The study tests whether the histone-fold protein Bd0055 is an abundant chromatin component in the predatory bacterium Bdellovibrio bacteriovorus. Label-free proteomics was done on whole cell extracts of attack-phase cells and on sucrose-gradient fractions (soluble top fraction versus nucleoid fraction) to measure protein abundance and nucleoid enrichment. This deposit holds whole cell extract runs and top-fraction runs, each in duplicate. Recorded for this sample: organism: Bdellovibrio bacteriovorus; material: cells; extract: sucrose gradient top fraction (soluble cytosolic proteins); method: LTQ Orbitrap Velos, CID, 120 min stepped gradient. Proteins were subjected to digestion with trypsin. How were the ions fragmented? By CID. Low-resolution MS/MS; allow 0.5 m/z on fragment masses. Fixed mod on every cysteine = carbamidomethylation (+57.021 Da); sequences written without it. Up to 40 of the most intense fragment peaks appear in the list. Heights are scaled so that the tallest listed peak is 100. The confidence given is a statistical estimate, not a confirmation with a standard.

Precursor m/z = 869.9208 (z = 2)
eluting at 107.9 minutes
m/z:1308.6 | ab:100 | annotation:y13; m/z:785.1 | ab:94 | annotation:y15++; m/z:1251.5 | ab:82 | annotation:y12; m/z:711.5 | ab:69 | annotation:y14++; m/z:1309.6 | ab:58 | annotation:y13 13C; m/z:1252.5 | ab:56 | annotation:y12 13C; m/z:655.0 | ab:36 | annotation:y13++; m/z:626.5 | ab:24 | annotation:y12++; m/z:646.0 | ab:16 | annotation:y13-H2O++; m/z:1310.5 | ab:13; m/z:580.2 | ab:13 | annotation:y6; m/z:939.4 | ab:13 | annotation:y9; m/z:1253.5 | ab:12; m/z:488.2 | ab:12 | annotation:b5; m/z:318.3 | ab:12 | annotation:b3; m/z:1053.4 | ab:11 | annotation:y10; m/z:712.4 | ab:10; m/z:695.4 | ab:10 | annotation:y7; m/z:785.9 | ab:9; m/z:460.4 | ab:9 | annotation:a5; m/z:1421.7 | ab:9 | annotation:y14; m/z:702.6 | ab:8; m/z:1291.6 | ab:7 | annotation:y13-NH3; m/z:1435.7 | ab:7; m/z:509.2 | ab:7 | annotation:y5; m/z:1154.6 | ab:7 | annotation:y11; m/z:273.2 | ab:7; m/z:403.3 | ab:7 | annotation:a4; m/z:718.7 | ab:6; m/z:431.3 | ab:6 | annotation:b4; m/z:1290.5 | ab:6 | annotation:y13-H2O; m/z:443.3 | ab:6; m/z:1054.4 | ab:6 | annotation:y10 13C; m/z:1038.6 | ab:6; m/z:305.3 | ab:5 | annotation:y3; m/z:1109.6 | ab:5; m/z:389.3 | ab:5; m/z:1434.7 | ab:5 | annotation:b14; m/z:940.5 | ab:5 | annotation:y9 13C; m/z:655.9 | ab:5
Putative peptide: VAFLGPTNEDDAGFSAK (high, 99%)
Elemental formula: C77H115N19O27; Calculated monoisotopic mass: 1737.8210 Da; Precursor mass error: +3.5 ppm; Explained intensity: 87%; Bonds covered: 11 of 16; Residues whose order the peaks leave open: V1-A2, E9-D10, G13-F14, S15-K17